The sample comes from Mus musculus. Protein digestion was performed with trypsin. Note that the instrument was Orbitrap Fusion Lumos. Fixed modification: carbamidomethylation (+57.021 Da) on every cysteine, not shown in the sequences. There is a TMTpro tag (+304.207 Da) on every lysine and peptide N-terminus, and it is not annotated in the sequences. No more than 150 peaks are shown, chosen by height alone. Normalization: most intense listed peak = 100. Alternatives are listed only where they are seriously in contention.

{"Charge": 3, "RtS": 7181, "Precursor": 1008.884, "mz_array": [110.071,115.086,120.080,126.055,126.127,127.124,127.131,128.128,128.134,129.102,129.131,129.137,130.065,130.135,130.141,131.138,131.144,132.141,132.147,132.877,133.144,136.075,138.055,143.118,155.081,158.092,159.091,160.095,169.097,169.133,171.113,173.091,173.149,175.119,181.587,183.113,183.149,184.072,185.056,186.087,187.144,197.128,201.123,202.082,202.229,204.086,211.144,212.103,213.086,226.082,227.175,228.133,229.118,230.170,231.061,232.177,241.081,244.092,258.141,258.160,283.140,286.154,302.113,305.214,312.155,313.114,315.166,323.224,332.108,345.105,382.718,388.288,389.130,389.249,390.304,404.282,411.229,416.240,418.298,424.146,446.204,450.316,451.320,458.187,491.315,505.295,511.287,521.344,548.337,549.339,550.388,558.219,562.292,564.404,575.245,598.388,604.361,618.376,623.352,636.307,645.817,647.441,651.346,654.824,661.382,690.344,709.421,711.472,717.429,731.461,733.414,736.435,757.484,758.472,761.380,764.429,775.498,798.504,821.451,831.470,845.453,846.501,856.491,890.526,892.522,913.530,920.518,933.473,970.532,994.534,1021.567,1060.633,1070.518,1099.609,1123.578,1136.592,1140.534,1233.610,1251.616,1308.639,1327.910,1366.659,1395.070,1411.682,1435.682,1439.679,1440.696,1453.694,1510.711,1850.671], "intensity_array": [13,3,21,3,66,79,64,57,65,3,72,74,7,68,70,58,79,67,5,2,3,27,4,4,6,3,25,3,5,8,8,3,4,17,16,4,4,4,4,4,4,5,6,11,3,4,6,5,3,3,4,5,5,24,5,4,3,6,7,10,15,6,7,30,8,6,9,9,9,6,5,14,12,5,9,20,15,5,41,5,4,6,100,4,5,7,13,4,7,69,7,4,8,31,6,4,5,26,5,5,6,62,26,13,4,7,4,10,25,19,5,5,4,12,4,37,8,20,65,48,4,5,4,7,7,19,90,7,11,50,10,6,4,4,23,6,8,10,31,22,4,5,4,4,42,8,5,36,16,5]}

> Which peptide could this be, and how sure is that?
- IMPANYEENSLIWVAVDQPVK, probability 99%

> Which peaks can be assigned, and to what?
y1 at 451.320; y2 at 550.388; y3 at 647.441; y4 at 775.498; y5 at 890.526; y7 at 1060.633; b1 at 418.298; b2 at 549.339; b4 at 717.429; b5 at 831.470; b6 at 994.534; b7 at 1123.578; b9 at 1366.659; b10 at 1453.694; y4-H2O at 757.484; y4-NH3 at 758.472; b10-H2O at 1435.682; a1 at 390.304; a2 at 521.344; internal PAN at 283.140; internal NSL at 315.166; internal PANY at 446.204; internal PANYE at 575.245; Imm-Y at 136.075; Imm-W at 159.091; cleaved tag at 305.214; tag reporter at 126.127; tag reporter at 127.124; tag reporter at 127.131; tag reporter at 128.128; tag reporter at 128.134; tag reporter at 129.131; tag reporter at 129.137; tag reporter at 130.135; tag reporter at 130.141; tag reporter at 131.138; tag reporter at 131.144; tag reporter at 132.141; tag reporter at 132.147; tag reporter at 133.144; Imm-W iso1 at 160.095

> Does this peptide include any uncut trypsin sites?
No.

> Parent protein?
Leukocyte cell-derived chemotaxin 1 (Cnmd, Q9Z1F6), residues 160 to 180.

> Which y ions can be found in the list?
y1, y2, y3, y4, y5 and y7.

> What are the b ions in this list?
b1, b2, b4, b5, b6, b7, b9 and b10.